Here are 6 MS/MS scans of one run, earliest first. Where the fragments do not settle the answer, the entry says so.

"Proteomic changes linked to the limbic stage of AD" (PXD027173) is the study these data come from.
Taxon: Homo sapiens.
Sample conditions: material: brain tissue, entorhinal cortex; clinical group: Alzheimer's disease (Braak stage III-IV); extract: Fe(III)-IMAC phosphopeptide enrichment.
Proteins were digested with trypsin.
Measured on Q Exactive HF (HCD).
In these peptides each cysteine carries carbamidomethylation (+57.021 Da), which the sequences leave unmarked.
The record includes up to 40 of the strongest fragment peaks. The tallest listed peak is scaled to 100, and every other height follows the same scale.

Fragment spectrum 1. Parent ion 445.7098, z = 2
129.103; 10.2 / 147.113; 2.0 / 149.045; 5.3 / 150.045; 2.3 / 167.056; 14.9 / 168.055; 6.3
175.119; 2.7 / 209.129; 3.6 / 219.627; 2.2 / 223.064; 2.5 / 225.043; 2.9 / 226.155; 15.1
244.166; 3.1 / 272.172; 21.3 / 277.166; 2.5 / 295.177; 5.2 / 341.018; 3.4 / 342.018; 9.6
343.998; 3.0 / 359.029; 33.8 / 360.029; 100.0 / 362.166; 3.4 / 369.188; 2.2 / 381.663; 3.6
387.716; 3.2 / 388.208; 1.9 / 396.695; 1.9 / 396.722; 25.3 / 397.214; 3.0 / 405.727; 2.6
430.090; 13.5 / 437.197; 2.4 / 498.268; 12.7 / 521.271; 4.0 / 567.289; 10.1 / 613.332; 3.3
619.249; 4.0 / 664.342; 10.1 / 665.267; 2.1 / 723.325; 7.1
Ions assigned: 175.12 = y1 +R | 272.17 = y2 +P | 498.27 = y4 +PE | 665.27 = y5 +S(+79.97) | 381.66 = y6++ +P | 226.16 = b2 +KP | 619.25 = b5 +S(+79.97)PE | 567.29 = y5-H3PO4 | 664.34 = y6-H3PO4 | 209.13 = b2-NH3 | 295.18 = b3-H3PO4 | 521.27 = b5-H3PO4 | 396.72 = prec-H3PO4++ | 437.20 = prec-NH3++
Candidates:
- KPS(+79.97)PEPR - very likely, 90%
Calculated mass: 889.4059 Da; Mass error: -0.9 ppm; Bond coverage: 5 of 6; From protein: Tight junction protein 2 (TJP2, Q9UDY2); Position in protein: 964-970

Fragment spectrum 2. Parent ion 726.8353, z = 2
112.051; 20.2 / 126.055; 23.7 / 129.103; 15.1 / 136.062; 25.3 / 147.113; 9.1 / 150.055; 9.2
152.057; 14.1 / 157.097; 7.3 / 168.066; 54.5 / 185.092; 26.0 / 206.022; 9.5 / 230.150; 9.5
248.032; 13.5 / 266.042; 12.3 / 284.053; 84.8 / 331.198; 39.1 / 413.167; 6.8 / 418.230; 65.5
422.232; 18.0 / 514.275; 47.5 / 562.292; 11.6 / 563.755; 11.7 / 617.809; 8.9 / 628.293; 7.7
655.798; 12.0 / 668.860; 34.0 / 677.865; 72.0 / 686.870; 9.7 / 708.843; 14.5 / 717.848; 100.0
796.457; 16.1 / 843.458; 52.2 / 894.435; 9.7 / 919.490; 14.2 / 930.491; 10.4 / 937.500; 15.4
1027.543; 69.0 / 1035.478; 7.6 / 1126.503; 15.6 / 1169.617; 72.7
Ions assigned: -
Candidates: no peptide assigned

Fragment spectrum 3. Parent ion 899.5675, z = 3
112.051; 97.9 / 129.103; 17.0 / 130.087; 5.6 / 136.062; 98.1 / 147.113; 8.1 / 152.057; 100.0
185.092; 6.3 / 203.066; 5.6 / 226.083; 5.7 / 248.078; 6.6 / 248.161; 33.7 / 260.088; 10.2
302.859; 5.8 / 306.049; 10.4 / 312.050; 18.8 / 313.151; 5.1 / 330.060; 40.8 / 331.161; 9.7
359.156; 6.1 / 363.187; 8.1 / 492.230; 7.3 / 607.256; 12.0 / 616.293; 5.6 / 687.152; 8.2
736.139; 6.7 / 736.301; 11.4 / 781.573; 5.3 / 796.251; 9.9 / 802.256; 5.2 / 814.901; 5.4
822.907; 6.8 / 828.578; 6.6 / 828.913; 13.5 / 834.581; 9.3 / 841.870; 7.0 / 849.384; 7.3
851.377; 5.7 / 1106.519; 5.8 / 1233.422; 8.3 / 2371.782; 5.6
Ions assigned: -
Candidates: none found

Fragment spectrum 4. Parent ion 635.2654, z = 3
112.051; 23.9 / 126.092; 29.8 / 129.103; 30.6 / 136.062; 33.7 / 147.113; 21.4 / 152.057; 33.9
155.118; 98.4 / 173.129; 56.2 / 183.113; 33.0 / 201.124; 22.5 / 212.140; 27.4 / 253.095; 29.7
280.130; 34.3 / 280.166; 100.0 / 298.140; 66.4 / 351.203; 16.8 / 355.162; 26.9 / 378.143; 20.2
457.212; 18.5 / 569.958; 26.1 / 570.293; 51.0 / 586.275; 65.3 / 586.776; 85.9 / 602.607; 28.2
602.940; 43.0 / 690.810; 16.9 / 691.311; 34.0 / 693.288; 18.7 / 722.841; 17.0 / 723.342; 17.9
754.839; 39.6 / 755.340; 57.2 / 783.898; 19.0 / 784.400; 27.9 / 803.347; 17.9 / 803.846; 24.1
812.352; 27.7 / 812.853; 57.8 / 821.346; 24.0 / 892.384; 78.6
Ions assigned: -
Candidates: unassigned

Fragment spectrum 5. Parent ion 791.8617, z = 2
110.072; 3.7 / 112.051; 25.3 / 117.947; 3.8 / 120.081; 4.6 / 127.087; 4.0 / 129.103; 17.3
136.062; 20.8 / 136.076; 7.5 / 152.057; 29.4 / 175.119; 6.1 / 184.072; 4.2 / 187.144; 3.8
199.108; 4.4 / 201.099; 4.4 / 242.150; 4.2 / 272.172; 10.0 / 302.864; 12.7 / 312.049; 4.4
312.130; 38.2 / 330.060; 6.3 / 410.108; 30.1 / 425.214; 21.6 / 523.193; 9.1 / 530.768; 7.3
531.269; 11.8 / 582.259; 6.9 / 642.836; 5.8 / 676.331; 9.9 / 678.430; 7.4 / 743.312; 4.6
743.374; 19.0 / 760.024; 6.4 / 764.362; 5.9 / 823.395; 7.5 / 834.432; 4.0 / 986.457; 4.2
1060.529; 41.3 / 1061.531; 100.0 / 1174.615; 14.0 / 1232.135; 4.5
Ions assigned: 175.12 = y1 +R | 1060.53 = y9 | 530.77 = y9++ | 410.11 = b4 | 523.19 = b5 +L | 184.07 = b3-H3PO4 | 312.13 = b4-H3PO4 | 425.21 = b5-H3PO4
Candidates:
- S(+79.97)GGQLPSLQEETTR - likely, 75%
- other - long shot, 25%

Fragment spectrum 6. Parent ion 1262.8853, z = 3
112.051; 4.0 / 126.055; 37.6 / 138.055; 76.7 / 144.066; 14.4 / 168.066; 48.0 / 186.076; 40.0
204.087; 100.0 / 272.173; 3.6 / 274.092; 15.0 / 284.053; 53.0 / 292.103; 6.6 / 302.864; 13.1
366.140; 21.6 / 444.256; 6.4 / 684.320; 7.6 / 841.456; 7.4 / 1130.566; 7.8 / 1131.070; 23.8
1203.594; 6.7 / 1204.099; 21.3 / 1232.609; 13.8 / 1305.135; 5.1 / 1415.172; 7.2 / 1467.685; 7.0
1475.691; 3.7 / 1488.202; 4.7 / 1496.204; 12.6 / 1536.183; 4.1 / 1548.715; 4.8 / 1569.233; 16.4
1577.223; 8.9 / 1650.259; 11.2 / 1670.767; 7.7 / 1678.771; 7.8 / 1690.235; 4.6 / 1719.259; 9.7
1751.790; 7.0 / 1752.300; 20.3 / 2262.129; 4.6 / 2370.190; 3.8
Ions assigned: -
Candidates: no reliable match